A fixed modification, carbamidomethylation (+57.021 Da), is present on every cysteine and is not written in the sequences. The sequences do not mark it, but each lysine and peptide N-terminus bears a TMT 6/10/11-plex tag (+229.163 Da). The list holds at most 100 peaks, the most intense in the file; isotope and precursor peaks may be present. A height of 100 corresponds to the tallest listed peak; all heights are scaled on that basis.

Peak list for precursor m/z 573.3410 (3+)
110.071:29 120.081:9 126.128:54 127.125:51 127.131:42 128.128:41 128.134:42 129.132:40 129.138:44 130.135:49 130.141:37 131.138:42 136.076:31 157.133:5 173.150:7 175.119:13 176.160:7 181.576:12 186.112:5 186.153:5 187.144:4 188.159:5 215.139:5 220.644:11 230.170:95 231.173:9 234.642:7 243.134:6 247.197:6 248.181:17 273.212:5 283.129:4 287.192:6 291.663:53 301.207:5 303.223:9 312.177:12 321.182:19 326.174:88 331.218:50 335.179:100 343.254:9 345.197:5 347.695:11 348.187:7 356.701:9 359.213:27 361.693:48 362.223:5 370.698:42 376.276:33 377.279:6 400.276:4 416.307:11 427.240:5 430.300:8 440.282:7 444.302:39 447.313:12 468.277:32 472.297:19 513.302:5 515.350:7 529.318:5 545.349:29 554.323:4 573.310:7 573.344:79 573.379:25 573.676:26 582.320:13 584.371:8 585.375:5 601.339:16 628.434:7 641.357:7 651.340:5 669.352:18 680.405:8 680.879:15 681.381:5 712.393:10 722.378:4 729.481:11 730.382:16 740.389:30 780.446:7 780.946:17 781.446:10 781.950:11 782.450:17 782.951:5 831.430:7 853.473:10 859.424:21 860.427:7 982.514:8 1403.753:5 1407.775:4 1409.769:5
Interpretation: ELEEEITLRK
Posterior probability: 99%
Other candidates: none
Modified residues: only the fixed ones
Molecular formula: C70[13C]8H134N16[15N]2O24
Matched intensity: 49%
Organism: Mus musculus
Interpreted peaks: 126.13 -> tag reporter, 127.13 -> tag reporter, 127.13 -> tag reporter, 128.13 -> tag reporter, 128.13 -> tag reporter, 129.13 -> tag reporter, 129.14 -> tag reporter, 130.14 -> tag reporter, 130.14 -> tag reporter, 131.14 -> tag reporter, 230.17 -> cleaved tag, 231.17 -> cleaved tag M+1, 331.22 -> a1, 359.21 -> b1, 376.28 -> y1, 377.28 -> y1 M+1, 430.30 -> y5²⁺, 444.30 -> a2, 472.30 -> b2, 515.35 -> y2-NH3, 573.34 -> p³⁺, 573.68 -> p³⁺ M+1, 601.34 -> b3, 628.43 -> y3-NH3, 680.41 -> y9²⁺, 729.48 -> y4-NH3, 730.38 -> b4, 831.43 -> a5, 859.42 -> b5, 860.43 -> b5 M+1

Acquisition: The biological material was derived from Mus musculus. Experimental condition: strain: C57BL/6J background; material: hippocampus; time: postnatal day 20; extract: total proteome (phospho-enrichment flow-through), high-pH reversed-phase fraction; tmt mix: 5 control and 5 Ndr1/2 double knockout hippocampi; fraction: high-pH fraction 4. Digestion enzyme: trypsin. Acquired on Orbitrap Eclipse with HCD.